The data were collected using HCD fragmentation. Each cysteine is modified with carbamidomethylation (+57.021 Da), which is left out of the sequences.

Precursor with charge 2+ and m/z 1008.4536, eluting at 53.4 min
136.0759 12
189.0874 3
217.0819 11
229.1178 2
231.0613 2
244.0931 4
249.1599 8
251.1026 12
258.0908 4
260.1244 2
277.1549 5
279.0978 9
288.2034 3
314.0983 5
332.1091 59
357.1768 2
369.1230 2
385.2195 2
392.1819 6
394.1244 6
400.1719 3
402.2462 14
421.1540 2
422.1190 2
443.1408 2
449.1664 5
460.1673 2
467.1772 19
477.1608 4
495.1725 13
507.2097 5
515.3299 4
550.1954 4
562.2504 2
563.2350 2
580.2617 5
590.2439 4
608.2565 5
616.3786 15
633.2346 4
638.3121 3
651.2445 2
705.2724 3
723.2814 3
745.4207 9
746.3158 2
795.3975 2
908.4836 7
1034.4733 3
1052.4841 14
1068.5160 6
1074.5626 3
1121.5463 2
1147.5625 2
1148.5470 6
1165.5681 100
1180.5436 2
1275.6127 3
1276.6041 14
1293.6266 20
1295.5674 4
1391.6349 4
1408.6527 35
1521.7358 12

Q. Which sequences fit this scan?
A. TDDYLDQPCYETINRI (high)

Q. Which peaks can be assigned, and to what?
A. 136.0759 [immonium Y] | 189.0874 [a2] | 217.0819 [b2] | 229.1178 [LD internal] | 231.0613 [DD internal] | 244.0931 [DQ internal] | 249.1599 [YL-CO internal] | 251.1026 [DY-CO internal] | 258.0908 [PC internal] | 277.1549 [YL internal] | 279.0978 [DY internal] | 288.2034 [y2] | 314.0983 [b3-H2O] | 332.1091 [b3] | 357.1768 [LDQ internal] | 385.2195 [y3-NH3] | 392.1819 [DYL internal] | 394.1244 [DDY internal] | 402.2462 [y3] | 421.1540 [PCY internal] | 467.1772 [a4] | 477.1608 [b4-H2O] | 495.1725 [b4] | 507.2097 [DDYL internal] | 515.3299 [y4] | 550.1954 [PCYE internal] | 580.2617 [a5] | 590.2439 [b5-H2O] | 608.2565 [b5] | 616.3786 [y5] | 638.3121 [y10-H2O(2+)] | 651.2445 [PCYET internal] | 705.2724 [b6-H2O] | 723.2814 [b6] | 745.4207 [y6] | 908.4836 [y7] | 1068.5160 [y8] | 1147.5625 [y9-H2O] | 1148.5470 [y9-NH3] | 1165.5681 [y9] | 1275.6127 [y10-H2O] | 1276.6041 [y10-NH3] | 1293.6266 [y10] | 1391.6349 [y11-NH3] | 1408.6527 [y11] | 1521.7358 [y12]

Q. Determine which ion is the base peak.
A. For m/z 1165.5681, the assignment is y9: the last 9 residues (PCYETINRI), charge 1+.